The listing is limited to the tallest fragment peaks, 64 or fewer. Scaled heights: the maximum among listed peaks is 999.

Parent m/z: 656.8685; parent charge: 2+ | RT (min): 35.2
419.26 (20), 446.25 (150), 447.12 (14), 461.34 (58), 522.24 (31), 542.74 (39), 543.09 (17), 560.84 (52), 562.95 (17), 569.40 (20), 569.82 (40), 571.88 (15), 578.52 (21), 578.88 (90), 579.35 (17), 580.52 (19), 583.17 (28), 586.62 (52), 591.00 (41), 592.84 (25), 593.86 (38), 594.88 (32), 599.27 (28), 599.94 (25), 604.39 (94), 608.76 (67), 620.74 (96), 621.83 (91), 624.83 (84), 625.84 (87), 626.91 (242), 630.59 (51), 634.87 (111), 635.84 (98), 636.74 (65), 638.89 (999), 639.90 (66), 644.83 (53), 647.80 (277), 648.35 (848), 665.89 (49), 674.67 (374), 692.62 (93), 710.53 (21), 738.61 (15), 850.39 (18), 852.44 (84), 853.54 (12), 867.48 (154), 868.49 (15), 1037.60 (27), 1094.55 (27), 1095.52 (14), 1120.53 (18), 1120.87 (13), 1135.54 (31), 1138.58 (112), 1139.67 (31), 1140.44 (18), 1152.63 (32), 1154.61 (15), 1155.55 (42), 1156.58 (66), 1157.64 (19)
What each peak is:
- 446.25: y4+
- 447.12: y4+ isotope
- 461.34: b1+
- 648.35: precursor-H2O++
- 710.53: a4+
- 852.44: y8+
- 853.54: y8+ isotope
- 867.48: b5+
- 868.49: b5+ isotope
- 1037.60: b7+
- 1138.58: b8+
- 1139.67: b8+ isotope
Proposed peptide: [+304.2071]-RGYGEAVTR
Confidence in the match: 0.98
Modifications: a TMTpro tag on the N-terminus; Molecular formula: C50[13C]7H94N16[15N]2O17; Calculated mass: 1311.7220 Da; Share of listed intensity explained: 28%; Cleavages seen: 4 of 8; Protein match: Acetyltransferase, GNAT family (KY5_6454, A0A291QIQ7); Location: 213-221; Organism: Streptomyces formicae; Order not fixed by the main ion series: G2-E5, A6-V7

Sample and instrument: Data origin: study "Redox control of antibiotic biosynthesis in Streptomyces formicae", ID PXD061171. Species of origin: Streptomyces formicae. Conditions of this sample: material: whole-cell biomass; medium: SFM agar; time: 5 days growth. Digest: trypsin. The instrument was Orbitrap Eclipse, and the fragmentation method was CID. Fragments were measured at unit resolution, so match them within 0.5 m/z.